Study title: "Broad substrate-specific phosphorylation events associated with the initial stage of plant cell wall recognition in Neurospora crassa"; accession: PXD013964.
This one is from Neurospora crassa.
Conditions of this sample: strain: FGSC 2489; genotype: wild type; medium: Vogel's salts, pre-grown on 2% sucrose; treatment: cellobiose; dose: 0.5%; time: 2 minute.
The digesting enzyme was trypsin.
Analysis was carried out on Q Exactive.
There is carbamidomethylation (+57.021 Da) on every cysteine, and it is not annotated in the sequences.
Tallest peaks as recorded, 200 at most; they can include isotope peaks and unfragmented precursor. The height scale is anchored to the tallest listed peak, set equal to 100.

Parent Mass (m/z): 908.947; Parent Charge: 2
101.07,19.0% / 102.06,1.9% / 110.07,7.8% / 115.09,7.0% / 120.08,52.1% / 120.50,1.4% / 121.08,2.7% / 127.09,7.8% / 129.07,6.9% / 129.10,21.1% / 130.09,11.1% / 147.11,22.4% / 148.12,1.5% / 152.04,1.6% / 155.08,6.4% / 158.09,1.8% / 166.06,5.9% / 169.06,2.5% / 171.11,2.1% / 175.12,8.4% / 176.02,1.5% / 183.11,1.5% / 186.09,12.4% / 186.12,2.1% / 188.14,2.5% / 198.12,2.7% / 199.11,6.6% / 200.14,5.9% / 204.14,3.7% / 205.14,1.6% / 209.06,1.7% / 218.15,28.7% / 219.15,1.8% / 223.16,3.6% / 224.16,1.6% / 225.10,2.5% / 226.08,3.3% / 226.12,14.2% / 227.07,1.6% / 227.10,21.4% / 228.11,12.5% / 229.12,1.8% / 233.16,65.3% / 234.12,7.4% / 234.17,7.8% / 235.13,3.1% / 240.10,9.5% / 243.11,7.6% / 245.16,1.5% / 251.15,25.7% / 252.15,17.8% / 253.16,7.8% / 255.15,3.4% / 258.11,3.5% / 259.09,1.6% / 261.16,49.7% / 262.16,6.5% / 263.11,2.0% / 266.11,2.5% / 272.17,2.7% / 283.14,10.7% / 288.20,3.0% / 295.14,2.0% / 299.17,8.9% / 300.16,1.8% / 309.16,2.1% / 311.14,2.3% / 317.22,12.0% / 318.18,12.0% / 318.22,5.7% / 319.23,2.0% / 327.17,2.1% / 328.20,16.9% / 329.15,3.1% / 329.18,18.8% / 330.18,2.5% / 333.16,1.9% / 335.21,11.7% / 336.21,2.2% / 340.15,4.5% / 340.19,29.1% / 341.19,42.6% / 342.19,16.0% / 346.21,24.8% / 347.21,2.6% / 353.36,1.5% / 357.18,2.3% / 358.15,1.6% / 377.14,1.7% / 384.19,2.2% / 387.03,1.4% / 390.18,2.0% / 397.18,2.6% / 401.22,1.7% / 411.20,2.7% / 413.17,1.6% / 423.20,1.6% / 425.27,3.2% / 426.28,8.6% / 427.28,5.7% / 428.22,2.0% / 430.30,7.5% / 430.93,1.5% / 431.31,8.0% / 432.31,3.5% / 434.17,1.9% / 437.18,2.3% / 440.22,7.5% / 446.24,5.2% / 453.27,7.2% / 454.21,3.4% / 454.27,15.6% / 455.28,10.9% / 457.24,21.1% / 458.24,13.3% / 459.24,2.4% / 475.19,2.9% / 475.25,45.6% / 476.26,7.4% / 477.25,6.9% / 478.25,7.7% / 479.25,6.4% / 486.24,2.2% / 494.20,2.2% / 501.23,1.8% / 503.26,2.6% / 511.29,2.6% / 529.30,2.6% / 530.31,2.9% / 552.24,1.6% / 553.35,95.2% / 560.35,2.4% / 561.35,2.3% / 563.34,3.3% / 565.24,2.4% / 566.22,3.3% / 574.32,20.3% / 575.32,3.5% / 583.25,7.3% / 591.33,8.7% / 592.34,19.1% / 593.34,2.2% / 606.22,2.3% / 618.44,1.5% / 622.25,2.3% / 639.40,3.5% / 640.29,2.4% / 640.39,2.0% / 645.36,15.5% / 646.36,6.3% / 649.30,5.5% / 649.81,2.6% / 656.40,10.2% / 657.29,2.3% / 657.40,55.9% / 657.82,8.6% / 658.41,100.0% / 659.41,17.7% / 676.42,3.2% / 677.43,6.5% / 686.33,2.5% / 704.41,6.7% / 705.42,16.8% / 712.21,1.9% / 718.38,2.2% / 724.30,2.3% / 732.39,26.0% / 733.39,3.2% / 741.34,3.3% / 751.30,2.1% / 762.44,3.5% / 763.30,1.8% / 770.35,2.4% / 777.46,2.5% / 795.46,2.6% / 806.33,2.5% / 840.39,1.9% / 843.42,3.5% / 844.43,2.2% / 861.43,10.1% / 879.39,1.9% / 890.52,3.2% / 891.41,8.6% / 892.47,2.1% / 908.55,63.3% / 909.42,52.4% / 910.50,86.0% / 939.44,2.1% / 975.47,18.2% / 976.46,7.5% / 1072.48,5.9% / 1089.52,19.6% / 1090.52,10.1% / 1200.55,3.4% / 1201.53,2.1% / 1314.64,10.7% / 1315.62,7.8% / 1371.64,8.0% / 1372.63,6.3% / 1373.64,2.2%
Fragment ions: 147.11 -> y1 +K | 218.15 -> y2 +A | 346.21 -> y3 +Q | 475.25 -> y4 +E | 574.32 -> y5 +V | 645.36 -> y6 +A | 732.39 -> y7 +S | 861.43 -> y8 +E | 975.47 -> y9 +N | 1089.52 -> y10 +N | 1314.64 -> y12 +PQ | 657.82 -> y12++ | 686.33 -> y13++ +G | 261.16 -> b2 +FL | 318.18 -> b3 +G | 446.24 -> b4 +Q | 503.26 -> b5 +G | 129.10 -> y1-H2O | 130.09 -> y1-NH3 | 200.14 -> y2-H2O | 328.20 -> y3-H2O | 329.18 -> y3-NH3 | 457.24 -> y4-H2O | 843.42 -> y8-H2O | 1200.55 -> y11-NH3 | 649.30 -> y12-NH3++ | 770.35 -> y15-NH3++ | 486.24 -> b5-NH3 | 233.16 -> a2 | 243.11 -> int(GQG) | 283.14 -> int(QGP) | 299.17 -> int(LGQ) | 311.14 -> int(EQA-H2O) | 329.15 -> int(EQA) | 411.20 -> int(QGPQ) | 583.25 -> int(PQNNE) | 101.07 -> imm Q | 102.06 -> imm E | 120.08 -> imm F | 121.08 -> imm F isotope | 148.12 -> y1 isotope | 219.15 -> y2 isotope | 234.17 -> a2 isotope | 262.16 -> b2 isotope | 330.18 -> y3-NH3 isotope | 347.21 -> y3 isotope | 476.26 -> y4 isotope | 575.32 -> y5 isotope | 646.36 -> y6 isotope | 649.81 -> y12-NH3++ isotope | 1090.52 -> y10 isotope
Assignment: FLGQGPQNNESAVEQAK
Assignment confidence: 0.99
Alternative assignments: none
Modifications: none
Calculated monoisotopic mass: 1815.8751 Da
Intensity explained: 36%
Cleavages seen: 14 of 16
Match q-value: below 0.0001
Taxon: Neurospora crassa
Observed mass: 1815.879 Da
Residues the ladder does not order: F1-L2, P6-Q7